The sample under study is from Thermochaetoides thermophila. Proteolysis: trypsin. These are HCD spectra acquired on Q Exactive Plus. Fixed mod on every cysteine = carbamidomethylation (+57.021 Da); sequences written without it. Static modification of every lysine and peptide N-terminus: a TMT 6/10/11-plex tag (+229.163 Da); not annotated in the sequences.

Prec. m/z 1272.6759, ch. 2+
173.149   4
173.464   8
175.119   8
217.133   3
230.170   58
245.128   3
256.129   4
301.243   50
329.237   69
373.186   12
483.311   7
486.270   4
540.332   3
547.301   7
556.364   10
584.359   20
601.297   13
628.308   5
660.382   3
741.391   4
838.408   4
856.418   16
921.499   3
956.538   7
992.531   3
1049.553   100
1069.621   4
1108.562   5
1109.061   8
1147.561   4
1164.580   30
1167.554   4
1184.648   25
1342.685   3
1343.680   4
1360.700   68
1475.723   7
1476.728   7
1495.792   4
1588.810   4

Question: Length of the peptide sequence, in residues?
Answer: It contains 22 residues.

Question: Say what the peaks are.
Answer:
y1 +R	175.119
y5	547.301
y6 +I	660.382
y8 +FN	921.499
y9 +A	992.531
y10 +G	1049.553
y11 +N[+0.9840]	1164.580
y13 +PV	1360.700
y14 +D	1475.723
y15 +L	1588.810
y21 2+	1108.562
b1 +V	329.237
b3 +PG	483.311
b4 +T	584.359
b7 +PFQ	956.538
b8 +L	1069.621
b9 +D	1184.648
b12 +PVN[+0.9840]	1495.792
y11-NH3	1147.561
y13-NH3	1343.680
a1	301.243
a4	556.364
int(PF-CO)	217.133
int(PF)	245.128
int(PGT)	256.129
int(PFQ)	373.186
int(PFQL)	486.270
int(PFQLD)	601.297
int(PGTPFQ)	628.308
cleaved tag	230.170
y21 2+ isotope	1109.061
y14 isotope	1476.728

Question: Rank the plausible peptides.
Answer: VPGTPFQLDPVN[+0.9840]GAFNIGAMIR, probability 99%

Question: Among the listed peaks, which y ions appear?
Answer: y1, y5, y6, y8, y9, y10, y11, y13, y14, y15 and y21.

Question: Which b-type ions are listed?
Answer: b1, b3, b4, b7, b8, b9 and b12.